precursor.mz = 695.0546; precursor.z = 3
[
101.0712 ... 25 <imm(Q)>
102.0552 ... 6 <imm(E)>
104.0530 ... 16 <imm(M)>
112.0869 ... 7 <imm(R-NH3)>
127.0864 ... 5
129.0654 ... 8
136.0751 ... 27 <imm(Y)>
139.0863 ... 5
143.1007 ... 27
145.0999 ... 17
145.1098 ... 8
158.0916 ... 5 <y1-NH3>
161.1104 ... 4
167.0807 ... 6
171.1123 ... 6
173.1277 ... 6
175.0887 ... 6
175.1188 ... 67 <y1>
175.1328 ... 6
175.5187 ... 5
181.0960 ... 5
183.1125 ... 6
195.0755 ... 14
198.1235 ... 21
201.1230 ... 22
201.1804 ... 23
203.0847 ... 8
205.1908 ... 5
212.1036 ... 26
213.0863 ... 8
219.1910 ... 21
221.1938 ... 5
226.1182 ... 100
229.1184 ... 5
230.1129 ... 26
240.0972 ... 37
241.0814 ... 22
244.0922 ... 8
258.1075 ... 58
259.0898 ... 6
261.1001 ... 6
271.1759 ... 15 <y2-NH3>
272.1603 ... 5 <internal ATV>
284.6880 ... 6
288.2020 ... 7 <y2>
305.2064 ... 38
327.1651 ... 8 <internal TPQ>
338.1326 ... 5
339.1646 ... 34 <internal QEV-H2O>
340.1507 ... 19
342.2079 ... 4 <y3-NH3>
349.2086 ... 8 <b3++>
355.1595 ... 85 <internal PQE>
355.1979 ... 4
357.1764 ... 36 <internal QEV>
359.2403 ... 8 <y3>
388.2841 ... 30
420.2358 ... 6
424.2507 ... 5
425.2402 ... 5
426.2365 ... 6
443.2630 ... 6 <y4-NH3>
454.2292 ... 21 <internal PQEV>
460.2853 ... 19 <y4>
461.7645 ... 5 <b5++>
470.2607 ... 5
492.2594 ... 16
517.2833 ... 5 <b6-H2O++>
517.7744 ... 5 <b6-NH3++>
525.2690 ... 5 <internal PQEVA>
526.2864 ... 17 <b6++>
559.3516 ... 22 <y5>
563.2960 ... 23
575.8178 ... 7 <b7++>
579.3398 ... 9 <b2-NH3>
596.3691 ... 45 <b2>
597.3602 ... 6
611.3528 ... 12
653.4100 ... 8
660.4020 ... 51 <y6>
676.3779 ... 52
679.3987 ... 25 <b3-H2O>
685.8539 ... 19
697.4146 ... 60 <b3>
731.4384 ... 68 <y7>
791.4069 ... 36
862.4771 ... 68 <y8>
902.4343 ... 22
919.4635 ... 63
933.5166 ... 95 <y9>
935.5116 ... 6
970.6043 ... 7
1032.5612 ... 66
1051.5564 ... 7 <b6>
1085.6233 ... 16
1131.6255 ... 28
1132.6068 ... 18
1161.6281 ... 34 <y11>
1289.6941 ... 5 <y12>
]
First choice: K(itraq8)YTPQEVAMATVTALR
Probability correct: 80%
Not ruled out: (itraq8)-KYTPQEVAMATVTALR [20%]
Positional isomers that this scan does not fully resolve.
Precursor neutral mass: 2082.142 Da

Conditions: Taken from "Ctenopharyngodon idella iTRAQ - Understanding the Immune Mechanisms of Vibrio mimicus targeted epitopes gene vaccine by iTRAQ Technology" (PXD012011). Sample origin: Ctenopharyngodon idella. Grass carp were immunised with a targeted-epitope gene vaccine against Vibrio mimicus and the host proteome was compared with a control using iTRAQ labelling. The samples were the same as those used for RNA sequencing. The sample was digested using trypsin. Instrument | Q Exactive.